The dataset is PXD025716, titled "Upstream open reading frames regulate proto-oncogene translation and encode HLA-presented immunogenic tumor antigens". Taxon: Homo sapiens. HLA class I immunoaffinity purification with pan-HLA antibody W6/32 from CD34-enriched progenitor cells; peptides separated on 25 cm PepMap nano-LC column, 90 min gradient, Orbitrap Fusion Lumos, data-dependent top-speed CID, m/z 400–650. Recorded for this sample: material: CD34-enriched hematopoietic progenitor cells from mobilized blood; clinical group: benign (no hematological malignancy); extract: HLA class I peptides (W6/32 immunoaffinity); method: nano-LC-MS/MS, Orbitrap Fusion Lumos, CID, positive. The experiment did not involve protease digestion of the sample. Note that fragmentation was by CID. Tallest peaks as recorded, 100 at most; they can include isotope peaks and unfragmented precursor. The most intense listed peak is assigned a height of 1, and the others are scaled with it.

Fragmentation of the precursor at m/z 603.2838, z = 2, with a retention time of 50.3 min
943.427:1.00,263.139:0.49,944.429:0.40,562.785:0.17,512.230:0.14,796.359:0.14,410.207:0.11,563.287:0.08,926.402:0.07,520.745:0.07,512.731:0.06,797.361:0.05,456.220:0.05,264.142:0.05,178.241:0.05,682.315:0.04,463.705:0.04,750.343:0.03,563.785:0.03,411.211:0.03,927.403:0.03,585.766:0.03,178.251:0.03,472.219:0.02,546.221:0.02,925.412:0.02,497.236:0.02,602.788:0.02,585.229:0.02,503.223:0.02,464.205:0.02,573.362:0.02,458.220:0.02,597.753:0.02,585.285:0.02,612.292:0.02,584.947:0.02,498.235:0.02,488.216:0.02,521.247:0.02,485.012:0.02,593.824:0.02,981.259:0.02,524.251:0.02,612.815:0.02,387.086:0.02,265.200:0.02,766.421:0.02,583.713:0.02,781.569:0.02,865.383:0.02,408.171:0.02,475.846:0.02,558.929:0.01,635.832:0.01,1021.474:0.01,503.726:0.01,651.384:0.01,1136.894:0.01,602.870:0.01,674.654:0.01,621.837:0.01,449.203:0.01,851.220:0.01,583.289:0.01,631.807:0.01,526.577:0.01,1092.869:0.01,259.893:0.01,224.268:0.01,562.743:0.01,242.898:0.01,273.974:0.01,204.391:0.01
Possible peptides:
1. SPRDPENFPF - secure
PTMs: none
Formula: C55H76N14O17
Theoretical neutral mass: 1204.5513 Da
Precursor mass error: +1.5 ppm
Bonds covered: 6 of 9
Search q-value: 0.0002
Species: Homo sapiens
Precursor neutral mass: 1204.553 Da
Ions assigned:
943.43 → b8
263.14 → y2
944.43 → b8 iso1
512.23 → b9-NH3++
796.36 → b7
410.21 → y3
926.40 → b8-NH3
520.75 → b9++
512.73 → b9-NH3++ iso1
797.36 → b7 iso1
456.22 → b4
264.14 → y2 iso1
682.32 → b6
463.71 → b8-NH3++
750.34 → y6
411.21 → y3 iso1
927.40 → b8-NH3 iso1
472.22 → b8++
925.41 → b8-H2O
464.21 → b8-NH3++ iso1
488.22 → internal PENF
521.25 → b9++ iso1
524.25 → y4
1021.47 → y8